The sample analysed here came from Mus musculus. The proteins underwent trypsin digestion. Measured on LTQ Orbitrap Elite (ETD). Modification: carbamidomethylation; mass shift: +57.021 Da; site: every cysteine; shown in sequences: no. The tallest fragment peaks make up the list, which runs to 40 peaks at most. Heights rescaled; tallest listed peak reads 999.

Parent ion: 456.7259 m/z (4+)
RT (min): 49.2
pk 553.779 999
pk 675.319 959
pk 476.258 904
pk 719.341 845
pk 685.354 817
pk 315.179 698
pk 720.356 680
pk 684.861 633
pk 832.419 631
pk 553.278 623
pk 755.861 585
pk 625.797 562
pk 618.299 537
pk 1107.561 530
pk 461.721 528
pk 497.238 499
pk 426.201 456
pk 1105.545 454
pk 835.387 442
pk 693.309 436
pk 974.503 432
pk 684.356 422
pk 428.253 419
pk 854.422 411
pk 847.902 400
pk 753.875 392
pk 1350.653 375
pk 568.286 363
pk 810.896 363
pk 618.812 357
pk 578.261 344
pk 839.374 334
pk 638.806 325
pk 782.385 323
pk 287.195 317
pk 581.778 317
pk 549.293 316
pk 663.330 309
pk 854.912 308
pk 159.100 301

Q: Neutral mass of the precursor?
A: Take the m/z, subtract 1.00728, multiply what remains by 4, and you get 1822.874 Da.

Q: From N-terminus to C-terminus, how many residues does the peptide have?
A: Residue count: 18.

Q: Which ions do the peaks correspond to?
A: 428.253 y4, 315.179 z3 +SPK, 549.293 z5 +HP, 663.330 z6 +N, 720.356 z7 +G, 426.201 z8(2+) +M, 461.721 z9(2+) +A, 497.238 z10(2+) +A, 553.779 z11(2+) +L, 618.299 z12(2+) +E, 675.319 z13(2+) +N, 476.258 c5, 719.341 c7 +NE, 832.419 c8 +L, 974.503 c10 +AA, 1105.545 c11 +M, 553.278 c11(2+), 581.778 c12(2+) +G, 638.806 c13(2+) +N, 755.861 c15(2+) +HP, 847.902 c17(2+) +SP, 1107.561 z11+1, 1350.653 z13+1

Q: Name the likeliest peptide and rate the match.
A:
1) TSGGRNELAAMGNHPSPK | 99%

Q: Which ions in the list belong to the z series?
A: z3, z5, z6, z7, z8, z9, z10, z11, z12 and z13.

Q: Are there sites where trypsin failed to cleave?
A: 1, located after R5.

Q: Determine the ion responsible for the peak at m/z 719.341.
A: The peak at m/z 719.341 is c7: the first 7 residues (TSGGRNE), charge 1+.

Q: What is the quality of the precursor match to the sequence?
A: m/z (calc) = 456.7259; error = 0.0 ppm.